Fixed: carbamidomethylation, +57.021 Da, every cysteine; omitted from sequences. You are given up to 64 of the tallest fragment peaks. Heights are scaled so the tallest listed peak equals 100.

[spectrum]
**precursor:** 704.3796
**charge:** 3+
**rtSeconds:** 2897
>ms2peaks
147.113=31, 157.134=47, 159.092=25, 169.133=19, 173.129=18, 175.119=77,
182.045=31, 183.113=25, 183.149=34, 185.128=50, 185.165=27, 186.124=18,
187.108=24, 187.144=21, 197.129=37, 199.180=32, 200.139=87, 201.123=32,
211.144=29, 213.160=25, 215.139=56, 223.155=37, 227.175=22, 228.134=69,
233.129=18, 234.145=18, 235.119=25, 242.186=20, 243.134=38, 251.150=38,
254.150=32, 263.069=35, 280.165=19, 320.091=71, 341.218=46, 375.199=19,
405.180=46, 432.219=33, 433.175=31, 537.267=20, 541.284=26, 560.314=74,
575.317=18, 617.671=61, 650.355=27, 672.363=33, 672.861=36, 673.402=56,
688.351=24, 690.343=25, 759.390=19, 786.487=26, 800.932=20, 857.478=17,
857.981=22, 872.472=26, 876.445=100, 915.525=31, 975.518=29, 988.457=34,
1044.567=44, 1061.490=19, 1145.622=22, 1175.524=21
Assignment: YPHLNVQ(deam)TLEELLKQER [55%]; or YPHLN(deam)VQTLEELLKQER [40%]
The peaks do not settle the modification site.
Neutral mass: 2110.117 Da
Peak identities for the first candidate: 175.119 y1; 233.129 a2; 432.219 y3; 560.314 y4; 617.671 y15^3; 673.402 y5; 786.487 y6; 800.932 y13^2; 857.478 y14^2; 857.981 y14^2 M+1; 915.525 y7; 1044.567 y8

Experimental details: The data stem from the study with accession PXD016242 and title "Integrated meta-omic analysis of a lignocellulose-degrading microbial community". Proteins were proteolysed with trypsin. Instrument: Q Exactive; fragmentation: HCD.